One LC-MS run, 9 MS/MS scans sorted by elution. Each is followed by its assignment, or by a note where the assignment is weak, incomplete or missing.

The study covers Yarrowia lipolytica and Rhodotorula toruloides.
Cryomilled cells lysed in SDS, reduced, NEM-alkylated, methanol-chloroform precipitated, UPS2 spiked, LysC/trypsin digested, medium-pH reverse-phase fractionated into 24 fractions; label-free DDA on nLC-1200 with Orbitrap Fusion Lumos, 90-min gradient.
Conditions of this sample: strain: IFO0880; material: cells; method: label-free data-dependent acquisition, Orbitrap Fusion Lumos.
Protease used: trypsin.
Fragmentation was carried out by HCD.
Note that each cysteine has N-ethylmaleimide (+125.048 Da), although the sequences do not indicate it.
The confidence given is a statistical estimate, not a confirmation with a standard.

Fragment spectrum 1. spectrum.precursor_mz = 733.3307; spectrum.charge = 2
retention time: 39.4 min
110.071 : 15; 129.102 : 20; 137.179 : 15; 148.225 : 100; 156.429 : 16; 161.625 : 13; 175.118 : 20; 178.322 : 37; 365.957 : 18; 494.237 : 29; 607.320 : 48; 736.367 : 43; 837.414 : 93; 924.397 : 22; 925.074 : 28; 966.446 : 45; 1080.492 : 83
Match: EGAQNETELTW[Dioxidation]R
Assignment confidence: 0.85
Peaks accounted for:
837.41	y6
1080.49	y8
607.32	y4
966.45	y7
736.37	y5
494.24	y3
175.12	y1

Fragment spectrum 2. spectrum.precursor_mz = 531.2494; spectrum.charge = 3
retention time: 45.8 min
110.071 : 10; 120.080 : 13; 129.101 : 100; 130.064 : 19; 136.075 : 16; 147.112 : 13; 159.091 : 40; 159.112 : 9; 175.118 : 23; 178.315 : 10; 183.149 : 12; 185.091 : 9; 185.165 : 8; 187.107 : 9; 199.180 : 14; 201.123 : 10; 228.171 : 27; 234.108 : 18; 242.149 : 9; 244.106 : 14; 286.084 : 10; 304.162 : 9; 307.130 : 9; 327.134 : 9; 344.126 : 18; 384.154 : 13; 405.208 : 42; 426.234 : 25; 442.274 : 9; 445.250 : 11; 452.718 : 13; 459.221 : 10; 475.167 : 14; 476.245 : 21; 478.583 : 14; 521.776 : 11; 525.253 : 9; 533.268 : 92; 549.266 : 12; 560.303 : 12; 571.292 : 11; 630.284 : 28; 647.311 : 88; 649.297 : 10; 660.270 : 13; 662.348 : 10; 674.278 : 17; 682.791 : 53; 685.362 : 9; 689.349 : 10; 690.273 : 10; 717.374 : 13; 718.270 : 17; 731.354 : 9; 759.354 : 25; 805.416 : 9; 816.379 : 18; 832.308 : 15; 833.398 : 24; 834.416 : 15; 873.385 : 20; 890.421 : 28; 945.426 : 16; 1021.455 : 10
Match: KVPCM[Oxidation]GWNGATER with an M+2 precursor
Assignment confidence: 0.70
Next best: KVP[Oxidation]CMGWNGATER with an M+2 precursor (prob. 0.20)
Peaks accounted for (top candidate):
533.27	y5
647.31	y6
405.21	y3
159.09	Imm-W
890.42	y8
630.28	y6-17
228.17	b2
833.40	y7
175.12	y1
476.25	y4
873.39	y8-17
459.22	y4-17
304.16	y2

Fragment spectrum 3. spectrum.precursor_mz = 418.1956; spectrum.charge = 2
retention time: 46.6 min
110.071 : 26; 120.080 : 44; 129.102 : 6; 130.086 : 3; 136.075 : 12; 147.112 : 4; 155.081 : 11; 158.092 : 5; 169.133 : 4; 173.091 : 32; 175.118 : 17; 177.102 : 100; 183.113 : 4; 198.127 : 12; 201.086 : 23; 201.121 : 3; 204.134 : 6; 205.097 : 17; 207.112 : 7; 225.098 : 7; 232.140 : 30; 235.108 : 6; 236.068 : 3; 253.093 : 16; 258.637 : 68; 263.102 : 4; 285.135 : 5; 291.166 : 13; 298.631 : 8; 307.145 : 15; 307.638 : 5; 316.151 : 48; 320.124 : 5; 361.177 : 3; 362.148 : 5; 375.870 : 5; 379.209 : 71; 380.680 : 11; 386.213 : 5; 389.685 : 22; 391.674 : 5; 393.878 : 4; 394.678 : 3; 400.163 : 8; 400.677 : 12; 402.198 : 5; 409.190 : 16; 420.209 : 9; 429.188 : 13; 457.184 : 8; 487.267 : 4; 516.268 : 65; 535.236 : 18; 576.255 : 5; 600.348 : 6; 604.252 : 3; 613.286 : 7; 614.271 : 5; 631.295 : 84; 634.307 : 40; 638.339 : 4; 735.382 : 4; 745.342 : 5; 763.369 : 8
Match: GFDHFGR
Assignment confidence: 0.99
Peaks accounted for:
177.10	a2
631.30	y5
379.21	y3
258.64	y4^2
516.27	y4
316.15	y5^2
120.08	Imm-F
232.14	y2
110.07	Imm-H
389.69	y6^2
205.10	b2
175.12	y1
253.09	internal DH
409.19	precursor-18^2
307.15	y5-18^2
429.19	a4
380.68	y6-18^2
457.18	b4
400.16	internal FDH
225.10	internal DH-28
613.29	y5-18
235.11	internal FD-28
320.12	b3
158.09	y1-17
285.14	internal HF
614.27	y5-17
576.26	a5
307.64	y5-17^2
263.10	internal FD
604.25	b5

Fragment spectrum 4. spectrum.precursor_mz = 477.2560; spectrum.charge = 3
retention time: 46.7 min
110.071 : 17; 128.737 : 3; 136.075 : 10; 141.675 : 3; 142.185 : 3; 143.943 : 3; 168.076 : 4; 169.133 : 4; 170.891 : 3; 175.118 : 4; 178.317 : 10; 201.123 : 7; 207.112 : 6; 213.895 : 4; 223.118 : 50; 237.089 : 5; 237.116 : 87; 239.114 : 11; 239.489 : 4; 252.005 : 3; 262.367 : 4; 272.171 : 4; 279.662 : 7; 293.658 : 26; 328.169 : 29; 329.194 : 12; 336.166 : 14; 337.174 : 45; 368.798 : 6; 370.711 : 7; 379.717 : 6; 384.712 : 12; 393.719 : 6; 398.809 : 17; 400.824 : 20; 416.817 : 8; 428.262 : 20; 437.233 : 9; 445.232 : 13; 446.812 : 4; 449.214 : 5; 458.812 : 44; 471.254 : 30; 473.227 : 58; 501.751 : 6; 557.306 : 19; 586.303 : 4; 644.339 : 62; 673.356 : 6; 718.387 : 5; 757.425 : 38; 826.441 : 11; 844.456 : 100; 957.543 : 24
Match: unassigned

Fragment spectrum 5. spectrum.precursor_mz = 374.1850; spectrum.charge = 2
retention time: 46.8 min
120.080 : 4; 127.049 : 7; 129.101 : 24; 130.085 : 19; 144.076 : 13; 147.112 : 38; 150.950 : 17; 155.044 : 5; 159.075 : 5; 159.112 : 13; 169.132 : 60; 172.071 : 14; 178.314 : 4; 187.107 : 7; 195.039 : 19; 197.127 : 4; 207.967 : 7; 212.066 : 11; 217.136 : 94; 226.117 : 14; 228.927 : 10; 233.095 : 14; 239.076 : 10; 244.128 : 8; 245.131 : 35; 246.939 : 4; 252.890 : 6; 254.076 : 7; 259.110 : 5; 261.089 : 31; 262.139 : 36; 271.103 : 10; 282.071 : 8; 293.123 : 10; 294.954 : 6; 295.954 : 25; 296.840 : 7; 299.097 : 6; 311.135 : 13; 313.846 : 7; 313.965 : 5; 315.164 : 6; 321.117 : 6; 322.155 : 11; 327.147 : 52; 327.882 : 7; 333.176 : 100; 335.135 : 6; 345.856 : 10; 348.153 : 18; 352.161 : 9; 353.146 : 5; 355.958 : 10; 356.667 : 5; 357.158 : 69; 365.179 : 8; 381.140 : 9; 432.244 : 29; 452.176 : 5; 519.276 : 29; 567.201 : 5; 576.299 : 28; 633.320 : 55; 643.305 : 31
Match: NGGSVADK
Assignment confidence: 0.99
Peaks accounted for:
333.18	y3
633.32	y7
147.11	y1
262.14	y2
519.28	y5
432.24	y4
576.30	y6
129.10	y1-18
130.09	y1-17
172.07	b2
144.08	a2
212.07	b3-17
365.18	precursor-18^2
244.13	y2-18
299.10	b4-17
315.16	y3-18
155.04	b2-17

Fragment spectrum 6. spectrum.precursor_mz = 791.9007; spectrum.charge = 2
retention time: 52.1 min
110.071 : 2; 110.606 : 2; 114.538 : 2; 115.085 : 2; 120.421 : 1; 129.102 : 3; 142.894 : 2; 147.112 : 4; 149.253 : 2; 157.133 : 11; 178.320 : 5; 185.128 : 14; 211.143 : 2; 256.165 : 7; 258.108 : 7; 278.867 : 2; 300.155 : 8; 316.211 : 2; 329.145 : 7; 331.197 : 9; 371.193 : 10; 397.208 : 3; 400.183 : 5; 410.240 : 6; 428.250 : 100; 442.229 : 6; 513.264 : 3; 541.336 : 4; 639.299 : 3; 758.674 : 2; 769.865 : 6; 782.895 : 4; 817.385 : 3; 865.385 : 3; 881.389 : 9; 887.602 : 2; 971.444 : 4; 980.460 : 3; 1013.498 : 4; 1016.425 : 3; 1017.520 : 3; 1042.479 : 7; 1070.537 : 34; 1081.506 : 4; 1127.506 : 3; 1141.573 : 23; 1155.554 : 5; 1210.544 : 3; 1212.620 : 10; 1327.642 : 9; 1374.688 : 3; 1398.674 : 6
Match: LAADAAGDDELLPPSK
Assignment confidence: 0.99
Peaks accounted for:
428.25	y4
1070.54	y10
1141.57	y11
185.13	b2
157.13	a2
371.19	b4
1212.62	y12
331.20	y3
1327.64	y13
258.11	internal AAD
256.17	b3
329.15	internal AADA
1042.48	b11
1398.67	y14
442.23	b5
410.24	y4-18
1155.55	b12
147.11	y1
541.34	y5
1013.50	y9
782.90	precursor-18^2
513.26	b6
129.10	y1-18
211.14	internal LP

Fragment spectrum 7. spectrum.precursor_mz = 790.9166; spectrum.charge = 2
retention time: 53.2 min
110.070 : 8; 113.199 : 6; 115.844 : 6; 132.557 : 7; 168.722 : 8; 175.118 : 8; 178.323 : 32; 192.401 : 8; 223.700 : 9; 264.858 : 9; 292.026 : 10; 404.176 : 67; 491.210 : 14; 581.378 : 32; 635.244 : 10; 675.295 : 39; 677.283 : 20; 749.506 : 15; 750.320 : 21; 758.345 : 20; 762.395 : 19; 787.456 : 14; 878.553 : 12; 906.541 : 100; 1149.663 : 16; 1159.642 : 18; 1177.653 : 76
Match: RPITLPVEPSSPSSN
Assignment confidence: 0.90
Peaks accounted for:
906.54	b8
1177.65	b11
404.18	y4
675.30	y7
581.38	b5
1159.64	b11-18
1149.66	a11
491.21	y5

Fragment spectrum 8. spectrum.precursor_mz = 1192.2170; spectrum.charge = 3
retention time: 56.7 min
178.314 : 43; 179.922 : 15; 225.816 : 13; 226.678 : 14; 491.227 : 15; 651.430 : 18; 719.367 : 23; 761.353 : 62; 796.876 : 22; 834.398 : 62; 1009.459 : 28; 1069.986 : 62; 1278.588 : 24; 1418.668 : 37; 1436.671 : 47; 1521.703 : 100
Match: APHTLNWEELSSAPSTSSSAPSTSESVN[Deamidated]GTTAANGK
Assignment confidence: 0.60
Peaks accounted for:
1521.70	y16
1069.99	y23^2
834.40	y9
761.35	y16^2
1436.67	b13
1418.67	b13-18
1278.59	b11
719.37	y8
796.88	y17^2

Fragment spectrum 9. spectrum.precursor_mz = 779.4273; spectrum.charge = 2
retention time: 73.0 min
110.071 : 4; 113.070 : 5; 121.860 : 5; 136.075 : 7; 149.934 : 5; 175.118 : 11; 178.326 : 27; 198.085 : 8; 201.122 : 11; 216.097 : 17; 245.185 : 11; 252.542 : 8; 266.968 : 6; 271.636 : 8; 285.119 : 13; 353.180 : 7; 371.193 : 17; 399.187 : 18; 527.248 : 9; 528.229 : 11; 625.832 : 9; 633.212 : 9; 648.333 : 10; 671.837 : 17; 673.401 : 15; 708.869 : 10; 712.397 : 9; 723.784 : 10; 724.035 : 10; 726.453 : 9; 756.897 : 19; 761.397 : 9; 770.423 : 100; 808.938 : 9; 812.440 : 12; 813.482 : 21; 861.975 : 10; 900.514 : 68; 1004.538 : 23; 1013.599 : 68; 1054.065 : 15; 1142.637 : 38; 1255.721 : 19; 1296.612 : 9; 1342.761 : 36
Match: QSSLELSSDRPIIL
Assignment confidence: 0.99
Peaks accounted for:
770.42	precursor-18^2
900.51	y8
1013.60	y9
1142.64	y10
1342.76	y12
813.48	y7
1255.72	y11
399.19	b4-17
216.10	b2
285.12	b3-18
528.23	b5-17
245.19	y2
201.12	internal SL
648.33	b12-18^2
726.45	y6
527.25	b5-18
198.09	b2-18